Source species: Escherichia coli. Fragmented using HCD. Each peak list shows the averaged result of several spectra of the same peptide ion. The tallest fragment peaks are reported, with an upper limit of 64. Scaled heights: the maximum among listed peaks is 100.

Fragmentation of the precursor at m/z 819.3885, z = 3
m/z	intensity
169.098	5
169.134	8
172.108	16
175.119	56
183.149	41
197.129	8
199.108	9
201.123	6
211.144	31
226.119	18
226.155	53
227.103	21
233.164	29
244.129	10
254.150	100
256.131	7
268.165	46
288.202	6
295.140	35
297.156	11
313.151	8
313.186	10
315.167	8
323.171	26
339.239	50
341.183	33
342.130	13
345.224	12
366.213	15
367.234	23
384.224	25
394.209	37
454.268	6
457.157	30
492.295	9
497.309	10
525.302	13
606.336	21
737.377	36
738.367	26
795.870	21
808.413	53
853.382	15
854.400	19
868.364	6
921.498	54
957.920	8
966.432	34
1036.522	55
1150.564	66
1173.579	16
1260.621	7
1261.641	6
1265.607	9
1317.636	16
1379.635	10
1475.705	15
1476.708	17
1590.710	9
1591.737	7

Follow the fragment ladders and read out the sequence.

Precursor m/z = 819.3885, charge = 3+, neutral mass = 2455.144 Da.

y ladder, starting at 19.018 for water plus a proton, read from the C-terminus:
y1 175.119: +156.101 = R
y2 288.202: +113.083 = L/I
y3 345.224: +57.022 = G
y4 492.295: +147.071 = F
y5 606.336: +114.041 = N
y6 737.377: +131.041 = M
y7 808.413: +71.036 = A
y8 921.498: +113.085 = L/I
y9 1036.522: +115.024 = D
y10 1173.579: +137.057 = H
y11 1260.621: +87.042 = S
y12 1317.636: +57.015 = G
y14 1475.705: +158.069 = possibly A + S, or G + T (order not shown)
From: last y ion; to: whole peptide (MH+); difference: 980.45 = residues left unassigned

Here is the b series, read from the N-terminus and starting from a proton (1.007):
b2 211.144: +210.137 = possibly L/I + P (order not shown)
b3 268.165: +57.021 = G
b4 367.234: +99.069 = V
b5 454.268: +87.034 = S
b6 525.302: +71.034 = A

b 525.302 plus y 1475.705 differs from the neutral mass plus two protons by 456.15 = residues left unassigned

From these steps alone: <210.137>GVSA<456.15><158.069>GSHDLAMNFGLR. Each L may be isoleucine.

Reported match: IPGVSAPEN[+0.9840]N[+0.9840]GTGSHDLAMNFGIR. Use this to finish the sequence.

- IP: calculated 210.137, observed 210.137
- PEN[+0.9840]N[+0.9840]: calculated 456.149, observed 456.15
- GT: calculated 158.069, observed 158.069
Its calculated mass is 2455.144 Da, and the precursor gives 2455.144.

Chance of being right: 0.99
Interpreted peaks: 175.12 -> y_1, 288.20 -> y_2, 345.22 -> y_3, 492.30 -> y_4, 606.34 -> y_5, 737.38 -> y_6, 808.41 -> y_7, 921.50 -> y_8, 1036.52 -> y_9, 1173.58 -> y_10, 1260.62 -> y_11, 1317.64 -> y_12, 1475.71 -> y_14, 795.87 -> y_15²⁺, 853.38 -> y_16²⁺, 966.43 -> y_18²⁺, 211.14 -> b_2, 268.17 -> b_3, 367.23 -> b_4, 454.27 -> b_5, 525.30 -> b_6, 957.92 -> y_18-NH3²⁺, 183.15 -> a_2, 339.24 -> a_4, 497.31 -> a_6, 169.10 -> internal AP, 199.11 -> internal PE-CO, 226.12 -> internal GVS-H2O, 227.10 -> internal PE, 244.13 -> internal GVS, 254.15 -> internal PGV, 256.13 -> internal SAP, 315.17 -> internal GVSA, 341.18 -> internal PGVS, 342.13 -> internal PEN[+0.9840], 457.16 -> internal PEN[+0.9840]N[+0.9840], 1261.64 -> y_11 13C, 1476.71 -> y_14 13C